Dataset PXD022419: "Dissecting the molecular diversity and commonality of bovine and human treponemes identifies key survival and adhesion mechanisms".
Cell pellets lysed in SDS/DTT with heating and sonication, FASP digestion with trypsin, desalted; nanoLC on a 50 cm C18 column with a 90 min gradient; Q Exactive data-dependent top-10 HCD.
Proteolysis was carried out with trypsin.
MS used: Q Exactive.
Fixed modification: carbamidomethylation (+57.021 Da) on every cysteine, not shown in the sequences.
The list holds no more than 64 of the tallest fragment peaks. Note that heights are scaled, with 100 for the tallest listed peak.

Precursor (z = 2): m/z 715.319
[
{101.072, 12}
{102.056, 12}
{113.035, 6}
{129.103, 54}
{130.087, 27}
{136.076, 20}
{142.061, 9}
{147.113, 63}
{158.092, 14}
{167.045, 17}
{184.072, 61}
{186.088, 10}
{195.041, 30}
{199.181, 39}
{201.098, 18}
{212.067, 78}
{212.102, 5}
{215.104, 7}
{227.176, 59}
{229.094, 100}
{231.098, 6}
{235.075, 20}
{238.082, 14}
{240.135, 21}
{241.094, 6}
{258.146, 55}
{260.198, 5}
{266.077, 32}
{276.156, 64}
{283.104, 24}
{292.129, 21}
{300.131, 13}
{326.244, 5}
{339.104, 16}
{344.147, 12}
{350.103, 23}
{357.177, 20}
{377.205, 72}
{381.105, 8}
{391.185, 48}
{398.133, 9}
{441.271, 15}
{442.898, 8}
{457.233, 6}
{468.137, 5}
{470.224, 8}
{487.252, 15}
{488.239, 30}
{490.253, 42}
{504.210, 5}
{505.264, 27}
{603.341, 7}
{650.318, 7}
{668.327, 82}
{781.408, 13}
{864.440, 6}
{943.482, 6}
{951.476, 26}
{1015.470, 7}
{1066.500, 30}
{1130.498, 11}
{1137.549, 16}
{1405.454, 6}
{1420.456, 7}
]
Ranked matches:
1. NNADSM(ox)IYQTEK, 99%
Modified residues: oxidation on M6
Molecular formula: C58H92N16O24S
Explained intensity: 62%
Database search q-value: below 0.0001
From protein: Chaperone protein DnaK (dnaK, A0A0B7GVT9)
Observed mass: 1428.623 Da
Order not fixed by the main ion series: S5-M6
What each peak is:
147.113 y1
276.156 y2
377.205 y3
505.264 y4
668.327 y5
781.408 y6
1015.470 y8
1130.498 y9
229.094 b2
300.131 b3
129.103 y1-H2O
130.087 y1-NH3
258.146 y2-H2O
487.252 y4-H2O
488.239 y4-NH3
650.318 y5-H2O
951.476 y8-CH4SO
1137.549 y10-CH4SO
212.067 b2-NH3
283.104 b3-NH3
398.133 b4-NH3
201.098 a2
158.092 internal NA-CO
186.088 internal NA
231.098 internal TE
235.075 internal SM(ox)
292.129 internal YQ
350.103 internal DSM(ox)
101.072 immonium Q
102.056 immonium E
136.076 immonium Y